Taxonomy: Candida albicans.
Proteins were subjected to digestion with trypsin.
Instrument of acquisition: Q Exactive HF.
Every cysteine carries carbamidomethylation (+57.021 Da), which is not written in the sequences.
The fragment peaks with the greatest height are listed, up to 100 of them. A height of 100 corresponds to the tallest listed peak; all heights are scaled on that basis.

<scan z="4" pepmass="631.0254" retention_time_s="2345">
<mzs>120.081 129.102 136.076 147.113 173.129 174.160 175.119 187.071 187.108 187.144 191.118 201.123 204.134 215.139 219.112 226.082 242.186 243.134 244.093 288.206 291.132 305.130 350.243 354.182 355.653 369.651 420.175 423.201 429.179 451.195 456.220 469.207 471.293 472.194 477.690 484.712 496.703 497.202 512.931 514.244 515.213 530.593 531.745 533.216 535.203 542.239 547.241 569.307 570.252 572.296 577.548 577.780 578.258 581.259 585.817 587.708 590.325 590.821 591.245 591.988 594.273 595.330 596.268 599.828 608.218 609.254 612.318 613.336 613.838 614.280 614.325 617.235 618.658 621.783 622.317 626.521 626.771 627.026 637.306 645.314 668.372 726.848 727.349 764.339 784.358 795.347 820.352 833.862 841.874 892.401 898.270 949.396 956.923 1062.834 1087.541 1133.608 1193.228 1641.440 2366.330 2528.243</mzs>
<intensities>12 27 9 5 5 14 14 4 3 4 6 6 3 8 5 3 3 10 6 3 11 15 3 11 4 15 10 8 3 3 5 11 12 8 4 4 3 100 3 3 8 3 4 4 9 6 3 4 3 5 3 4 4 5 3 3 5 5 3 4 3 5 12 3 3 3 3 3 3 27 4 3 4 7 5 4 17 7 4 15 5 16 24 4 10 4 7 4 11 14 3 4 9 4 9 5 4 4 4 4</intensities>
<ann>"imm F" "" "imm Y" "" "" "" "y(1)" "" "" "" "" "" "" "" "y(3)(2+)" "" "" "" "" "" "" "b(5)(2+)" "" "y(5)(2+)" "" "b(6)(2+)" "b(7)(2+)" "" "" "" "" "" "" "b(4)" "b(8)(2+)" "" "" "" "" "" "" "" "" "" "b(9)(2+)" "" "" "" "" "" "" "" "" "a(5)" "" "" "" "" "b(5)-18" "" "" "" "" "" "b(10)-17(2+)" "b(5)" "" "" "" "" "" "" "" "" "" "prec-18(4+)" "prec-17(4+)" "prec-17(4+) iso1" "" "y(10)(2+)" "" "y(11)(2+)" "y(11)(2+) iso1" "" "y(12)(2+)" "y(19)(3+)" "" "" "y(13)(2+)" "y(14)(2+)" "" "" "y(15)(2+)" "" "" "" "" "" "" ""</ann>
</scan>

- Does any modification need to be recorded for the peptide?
  Yes, record deamidation on N8.

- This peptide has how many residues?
  The peptide is 20 residues long.

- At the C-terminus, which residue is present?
  Arginine, i.e. R.

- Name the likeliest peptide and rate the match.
  HGNYHETN(+0.98)DYPQEIDNRFDR (very high, 99%)

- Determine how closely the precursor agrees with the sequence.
  The theoretical m/z is 631.0245, which gives an error of +1.4 ppm.

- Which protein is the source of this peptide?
  Uncharacterized protein (CAALFM_C200760CA, Q5AD19), residues 80 to 99.